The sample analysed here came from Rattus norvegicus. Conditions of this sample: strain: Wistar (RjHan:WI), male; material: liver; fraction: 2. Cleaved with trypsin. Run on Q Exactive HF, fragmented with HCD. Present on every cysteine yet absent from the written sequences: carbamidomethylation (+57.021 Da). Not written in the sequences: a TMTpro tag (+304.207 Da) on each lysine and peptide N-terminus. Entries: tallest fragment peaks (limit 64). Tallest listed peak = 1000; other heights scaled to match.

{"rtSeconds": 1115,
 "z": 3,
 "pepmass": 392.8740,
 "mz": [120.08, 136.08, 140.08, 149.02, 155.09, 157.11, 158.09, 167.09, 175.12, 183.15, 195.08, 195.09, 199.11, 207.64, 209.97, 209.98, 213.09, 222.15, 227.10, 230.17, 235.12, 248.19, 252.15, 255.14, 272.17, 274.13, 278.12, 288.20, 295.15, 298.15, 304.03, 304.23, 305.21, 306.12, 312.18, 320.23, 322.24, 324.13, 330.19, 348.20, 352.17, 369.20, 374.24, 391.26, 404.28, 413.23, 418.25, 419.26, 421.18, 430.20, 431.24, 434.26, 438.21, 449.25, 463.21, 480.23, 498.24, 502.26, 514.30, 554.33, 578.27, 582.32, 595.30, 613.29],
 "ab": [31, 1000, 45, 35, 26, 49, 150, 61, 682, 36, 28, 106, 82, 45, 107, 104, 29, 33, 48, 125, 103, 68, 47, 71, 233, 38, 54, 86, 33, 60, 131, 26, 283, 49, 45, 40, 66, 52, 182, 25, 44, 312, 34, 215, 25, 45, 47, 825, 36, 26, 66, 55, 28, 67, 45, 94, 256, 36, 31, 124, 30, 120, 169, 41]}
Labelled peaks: {"175.12": "y1 +R", "312.18": "y2 +H", "369.20": "y3 +G", "498.24": "y4 +E", "595.30": "y5 +P", "298.15": "y5++", "419.26": "b1 +N", "582.32": "b2 +Y", "157.11": "y1-H2O", "158.09": "y1-NH3", "295.15": "y2-NH3", "352.17": "y3-NH3", "480.23": "y4-H2O", "578.27": "y5-NH3", "391.26": "a1", "554.33": "a2", "167.09": "GH-CO internal", "195.09": "GH internal", "199.11": "PE-CO internal", "227.10": "PE internal", "306.12": "EGH-H2O internal", "324.13": "EGH internal", "421.18": "PEGH internal", "136.08": "imm Y", "305.21": "intact tag"}
Candidates, best first:
- NYPEGHR, near certain
Formula: C45[13C]7H78N14[15N]2O15 | Theoretical neutral mass: 1175.6008 Da | Precursor mass error: -0.5 ppm | Explained intensity: 68% | Cleavages seen: 6 of 6 | From protein: NADH dehydrogenase [ubiquinone] flavoprotein 2, mitochondrial (Ndufv2, P19234) | Protein positions: 68-74 | Neutral mass: 1175.600 Da | Order taken from the database: none